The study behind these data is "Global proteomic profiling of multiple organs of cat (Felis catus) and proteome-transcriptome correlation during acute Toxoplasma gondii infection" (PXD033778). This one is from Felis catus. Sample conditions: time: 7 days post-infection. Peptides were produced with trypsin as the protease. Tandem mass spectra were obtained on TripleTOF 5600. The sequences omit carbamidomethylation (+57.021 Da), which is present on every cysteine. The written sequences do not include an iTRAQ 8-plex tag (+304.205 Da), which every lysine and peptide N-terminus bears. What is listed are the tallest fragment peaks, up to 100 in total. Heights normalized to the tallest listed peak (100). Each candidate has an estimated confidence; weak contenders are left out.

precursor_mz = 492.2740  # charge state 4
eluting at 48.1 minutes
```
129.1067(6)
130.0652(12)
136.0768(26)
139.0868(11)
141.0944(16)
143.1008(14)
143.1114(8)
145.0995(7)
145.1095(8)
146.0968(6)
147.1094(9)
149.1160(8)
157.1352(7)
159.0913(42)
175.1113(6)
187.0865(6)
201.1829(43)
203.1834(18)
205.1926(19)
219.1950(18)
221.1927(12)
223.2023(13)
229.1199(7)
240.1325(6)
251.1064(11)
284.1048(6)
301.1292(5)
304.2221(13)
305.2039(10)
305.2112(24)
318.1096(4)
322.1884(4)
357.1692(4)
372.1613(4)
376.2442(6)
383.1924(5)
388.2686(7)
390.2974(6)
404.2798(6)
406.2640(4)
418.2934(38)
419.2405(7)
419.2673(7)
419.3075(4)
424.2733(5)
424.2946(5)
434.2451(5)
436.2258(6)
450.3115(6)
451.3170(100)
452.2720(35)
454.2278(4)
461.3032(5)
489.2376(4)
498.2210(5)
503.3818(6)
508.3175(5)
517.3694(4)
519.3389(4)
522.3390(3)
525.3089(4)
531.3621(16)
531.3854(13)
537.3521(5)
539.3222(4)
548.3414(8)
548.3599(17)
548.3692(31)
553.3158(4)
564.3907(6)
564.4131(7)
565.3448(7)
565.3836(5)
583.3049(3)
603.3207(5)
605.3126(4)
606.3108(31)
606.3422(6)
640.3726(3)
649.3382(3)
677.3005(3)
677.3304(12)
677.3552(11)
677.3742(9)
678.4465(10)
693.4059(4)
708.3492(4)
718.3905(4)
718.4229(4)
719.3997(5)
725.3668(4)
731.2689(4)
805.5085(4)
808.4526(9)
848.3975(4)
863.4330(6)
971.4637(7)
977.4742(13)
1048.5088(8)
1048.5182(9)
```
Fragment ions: 451.32 y1, 548.37 y2, 805.51 y5, 606.31 b2, 677.36 b3, 863.43 b4, 977.47 b5, 1048.52 b6, 159.09 Imm-W, 305.21 whole tag
Match: WDAWNALGSLPK (probable)
Precursor error: -13.4 ppm
Bonds covered: 8 of 11
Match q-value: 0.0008
Protein: Enoyl-CoA delta isomerase 2 (ECI2, A0ABI8A2R4)
Protein positions: 158-169
Taxon: Felis catus
Measured neutral mass: 1965.067 Da
Order not fixed by the main ion series: W1-D2, G8-L10